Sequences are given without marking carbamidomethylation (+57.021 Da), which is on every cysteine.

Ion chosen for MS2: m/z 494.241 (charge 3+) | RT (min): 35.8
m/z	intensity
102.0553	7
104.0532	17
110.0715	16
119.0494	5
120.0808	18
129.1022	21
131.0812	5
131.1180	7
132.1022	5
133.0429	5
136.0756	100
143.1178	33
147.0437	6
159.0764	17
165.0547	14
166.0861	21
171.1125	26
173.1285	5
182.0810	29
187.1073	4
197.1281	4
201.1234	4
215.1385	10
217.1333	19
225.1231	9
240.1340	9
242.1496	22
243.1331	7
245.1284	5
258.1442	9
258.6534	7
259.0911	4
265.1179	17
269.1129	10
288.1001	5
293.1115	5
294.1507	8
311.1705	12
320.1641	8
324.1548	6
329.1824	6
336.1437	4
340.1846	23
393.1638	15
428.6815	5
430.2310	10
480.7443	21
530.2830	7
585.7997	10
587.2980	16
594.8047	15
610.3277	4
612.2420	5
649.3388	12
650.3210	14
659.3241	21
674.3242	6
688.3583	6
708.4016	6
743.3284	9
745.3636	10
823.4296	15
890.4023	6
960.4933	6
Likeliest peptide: YEEVHDLERKY
Probability: 99%
Modifications: none | Monoisotopic mass: 1479.6994 Da | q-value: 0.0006
Peak annotations: 102.0553 -> imm(E) | 110.0715 -> imm(H) | 136.0756 -> imm(Y) | 182.0810 -> y1 | 265.1179 -> a2 | 293.1115 -> b2 | 480.7443 -> y7(2+) | 530.2830 -> y8(2+) | 585.7997 -> y9-18(2+) | 594.8047 -> y9(2+) | 650.3210 -> b10(2+) | 659.3241 -> y10(2+) | 708.4016 -> y5 | 823.4296 -> y6 | 960.4933 -> y7

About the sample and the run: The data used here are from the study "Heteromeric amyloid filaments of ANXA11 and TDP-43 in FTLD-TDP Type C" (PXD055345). Source species: Homo sapiens. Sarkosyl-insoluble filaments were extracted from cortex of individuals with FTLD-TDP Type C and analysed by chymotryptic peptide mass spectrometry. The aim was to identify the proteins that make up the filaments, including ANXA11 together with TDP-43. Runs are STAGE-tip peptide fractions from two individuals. The sample: material: prefrontal cortex, sarkosyl-insoluble filament extract; clinical group: FTLD-TDP type C; extract: sarkosyl-insoluble, chymotrypsin digest; fraction: 1. The digestion used chymotrypsin. How were the spectra acquired? On Q Exactive Plus, using HCD.